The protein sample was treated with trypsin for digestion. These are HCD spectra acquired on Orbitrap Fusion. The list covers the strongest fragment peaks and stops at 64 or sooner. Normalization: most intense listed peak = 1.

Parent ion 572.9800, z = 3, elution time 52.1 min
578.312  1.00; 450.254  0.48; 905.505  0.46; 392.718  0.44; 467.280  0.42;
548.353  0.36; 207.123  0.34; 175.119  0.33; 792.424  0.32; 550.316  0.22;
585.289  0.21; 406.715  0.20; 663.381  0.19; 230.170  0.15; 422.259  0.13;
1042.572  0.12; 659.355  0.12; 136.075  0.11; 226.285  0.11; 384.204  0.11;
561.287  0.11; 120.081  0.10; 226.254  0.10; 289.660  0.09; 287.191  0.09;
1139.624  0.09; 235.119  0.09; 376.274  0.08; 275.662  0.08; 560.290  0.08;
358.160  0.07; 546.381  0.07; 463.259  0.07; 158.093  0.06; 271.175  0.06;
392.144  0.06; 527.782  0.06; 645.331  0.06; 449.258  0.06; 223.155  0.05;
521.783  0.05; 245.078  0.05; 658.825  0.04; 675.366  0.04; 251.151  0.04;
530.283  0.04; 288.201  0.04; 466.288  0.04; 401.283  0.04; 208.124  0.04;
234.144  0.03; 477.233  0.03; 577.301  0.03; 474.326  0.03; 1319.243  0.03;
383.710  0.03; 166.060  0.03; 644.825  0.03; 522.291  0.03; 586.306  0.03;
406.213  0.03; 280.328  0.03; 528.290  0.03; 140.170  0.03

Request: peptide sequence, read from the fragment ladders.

The precursor at m/z 572.9800 with charge 3+ has a neutral mass of 1715.918 Da.

Reading from the C-terminal end, the y series starts at water plus a proton (19.018):
y1 175.119: +156.101 = R
y2 288.201: +113.082 = L/I
y3 401.283: +113.082 = L/I
y4 548.353: +147.070 = F
y5 663.381: +115.028 = D
y6 792.424: +129.043 = E
y7 905.505: +113.081 = L/I
y8 1042.572: +137.067 = H
y9 1139.624: +97.052 = P
From the final y ion to the whole peptide (MH+): 577.30 = a gap, not read here

Reading from the N-terminal end, the b series starts at a proton (1.007):
b1 287.191: +286.184 = G with the terminal +229.16
b2 450.254: +163.063 = Y
b3 578.312: +128.058 = Q
b4 675.366: +97.054 = P

Answer: the peptide is [TMT6plex]-GYQPHLEDFLLR, with calculated mass 1715.920 Da. These steps cannot tell L from I.

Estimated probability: 0.99
Assigned peaks: [(175.119, "y1"), (288.201, "y2"), (401.283, "y3"), (548.353, "y4"), (663.381, "y5"), (792.424, "y6"), (905.505, "y7"), (1042.572, "y8"), (521.783, "y8^2+"), (1139.624, "y9"), (287.191, "b1"), (450.254, "b2"), (578.312, "b3"), (675.366, "b4"), (406.715, "b5^2+"), (463.259, "b6^2+"), (527.782, "b7^2+"), (585.289, "b8^2+"), (658.825, "b9^2+"), (158.093, "y1-NH3"), (271.175, "y2-NH3"), (561.287, "b3-NH3"), (422.259, "a2"), (550.316, "a3"), (207.123, "int. PH-CO"), (223.155, "int. HL-CO"), (235.119, "int. PH"), (245.078, "int. ED"), (251.151, "int. HL"), (358.160, "int. LED"), (392.144, "int. EDF"), (120.081, "imm(F)"), (136.075, "imm(Y)"), (230.170, "cleaved tag"), (208.124, "int. PH-CO isotope")]